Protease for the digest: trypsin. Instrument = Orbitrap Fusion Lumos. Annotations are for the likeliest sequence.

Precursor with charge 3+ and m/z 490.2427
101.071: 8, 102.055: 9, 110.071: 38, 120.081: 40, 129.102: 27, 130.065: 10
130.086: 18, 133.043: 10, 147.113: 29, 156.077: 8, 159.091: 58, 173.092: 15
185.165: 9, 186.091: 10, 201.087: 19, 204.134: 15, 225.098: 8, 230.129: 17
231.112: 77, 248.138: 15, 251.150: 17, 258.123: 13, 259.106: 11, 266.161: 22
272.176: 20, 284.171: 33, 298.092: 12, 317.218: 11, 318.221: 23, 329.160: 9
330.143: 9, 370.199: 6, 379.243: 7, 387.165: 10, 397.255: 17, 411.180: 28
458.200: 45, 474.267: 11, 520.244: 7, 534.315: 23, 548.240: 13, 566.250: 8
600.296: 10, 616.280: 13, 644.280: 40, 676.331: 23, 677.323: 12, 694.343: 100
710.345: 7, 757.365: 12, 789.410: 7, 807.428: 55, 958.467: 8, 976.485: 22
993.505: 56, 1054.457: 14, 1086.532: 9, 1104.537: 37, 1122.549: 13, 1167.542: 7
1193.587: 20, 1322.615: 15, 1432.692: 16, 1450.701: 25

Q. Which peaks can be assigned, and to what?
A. y1 +K (147.113), y2 +H (284.171), y3 +L (397.255), y4 +H (534.315), y5 +C[Carbamidomethyl] (694.343), y6 +I (807.428), y7 +W (993.505), y8 +E (1122.549), y9 +A (1193.587), b10 (1322.615), y1-H2O (129.102), y1-NH3 (130.086), y2-H2O (266.161), y3-H2O (379.243), y5-NH3 (677.323), y7-NH3 (976.485), y8-H2O (1104.537), b2-H2O (258.123), b2-NH3 (259.106), b3-H2O (329.160), b3-NH3 (330.143), b4-H2O (458.200), b5-H2O (644.280), b6-H2O (757.365), b8-H2O (1054.457), b9-H2O (1167.542), a1 (101.071), a2 (248.138), internal-AE-CO (173.092), internal-AE (201.087), internal-HL (251.150), internal-AEW (387.165), internal-IC[Carbamidomethyl]H (411.180), internal-C[Carbamidomethyl]HLH (548.240), immonium E (102.055), immonium H (110.071), immonium F (120.081), immonium C(cam) (133.043), immonium W (159.091)

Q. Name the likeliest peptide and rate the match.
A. QFAEWIC[Carbamidomethyl]HLHK (99%)

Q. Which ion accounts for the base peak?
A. The annotation at m/z 694.343 is y5, which stands for the last 5 residues (CHLHK), charge 1+.